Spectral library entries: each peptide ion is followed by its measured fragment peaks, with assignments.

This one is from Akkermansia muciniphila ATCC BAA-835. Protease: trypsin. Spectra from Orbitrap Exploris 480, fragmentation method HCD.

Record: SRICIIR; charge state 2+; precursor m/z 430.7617
picco 102.055: 5, picco 104.053: 4, picco 107.049: 5
picco 112.087: 12 immonium R-NH3, picco 113.071: 5, picco 115.086: 11
picco 116.071: 8, picco 120.081: 15, picco 129.102: 71
picco 130.086: 4, picco 143.082: 11, picco 147.112: 7
picco 156.113: 5, picco 158.092: 19 y1-NH3, picco 175.119: 100 y1
picco 185.092: 6, picco 185.165: 4, picco 197.129: 7
picco 215.139: 14, picco 227.114: 47 b2-NH3, picco 244.139: 12 b2
picco 271.177: 13 y2-NH3, picco 273.166: 4, picco 276.166: 7
picco 286.151: 6, picco 288.202: 6 y2, picco 304.162: 12
picco 310.162: 8, picco 357.224: 5 b3, picco 375.236: 13
picco 378.731: 17 y6-NH3(2+), picco 387.241: 7 y6(2+), picco 401.233: 13
picco 401.289: 6 y3, picco 413.240: 5, picco 413.761: 4
picco 415.753: 16, picco 415.838: 11, picco 416.171: 4
picco 421.744: 39, picco 422.676: 13, picco 443.209: 6 b4-NH3
picco 460.233: 13 b4, picco 462.673: 4, picco 500.622: 4
picco 500.955: 7, picco 501.291: 6, picco 503.334: 10
picco 504.297: 46 y4, picco 545.323: 24 a5, picco 567.310: 5
picco 572.333: 5, picco 573.318: 75 b5, picco 601.333: 4
picco 617.381: 92 y5, picco 618.369: 33, picco 619.319: 47
picco 627.361: 7, picco 647.348: 8, picco 658.408: 39 a6
picco 686.402: 48 b6, picco 704.414: 11, picco 732.407: 7
picco 756.460: 9 y6-NH3
Certainty: confident

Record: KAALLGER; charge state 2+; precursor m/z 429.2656
picco 101.107: 6 a1, picco 102.055: 4 immonium E, picco 104.053: 17
picco 110.071: 3, picco 112.087: 3 immonium R-NH3, picco 120.081: 2
picco 129.102: 65, picco 130.087: 2, picco 136.076: 6
picco 147.113: 3, picco 155.118: 9, picco 158.092: 3 y1-NH3
picco 175.119: 16 y1, picco 181.098: 3, picco 182.129: 3 b2-H2O
picco 183.113: 6 b2-NH3, picco 185.165: 3, picco 200.139: 5 b2
picco 213.087: 3, picco 253.166: 2 b3-H2O, picco 254.150: 5 b3-NH3
picco 256.167: 2 int(AAL), picco 258.150: 7, picco 271.177: 3 b3
picco 303.214: 5, picco 315.687: 2, picco 321.158: 3
picco 323.670: 4, picco 344.155: 4 y3-NH3, picco 359.028: 3
picco 361.183: 13 y3, picco 384.261: 3 b4, picco 387.198: 6
picco 400.273: 2, picco 403.172: 2, picco 418.242: 6
picco 420.753: 18 prec-NH3(2+), picco 434.256: 3, picco 457.241: 3 y4-NH3
picco 474.268: 23 y4, picco 484.246: 2, picco 499.341: 3
picco 515.294: 21, picco 527.331: 7, picco 532.219: 4
picco 541.758: 3, picco 549.279: 4, picco 565.310: 3
picco 576.276: 2, picco 576.776: 4, picco 577.279: 7
picco 584.314: 4, picco 587.351: 20 y5, picco 613.341: 2
picco 629.337: 2, picco 638.280: 2, picco 641.370: 5
picco 645.291: 3, picco 646.332: 9, picco 658.388: 74 y6
picco 729.427: 100 y7, picco 732.338: 3, picco 739.410: 7
picco 743.363: 2
Certainty: confident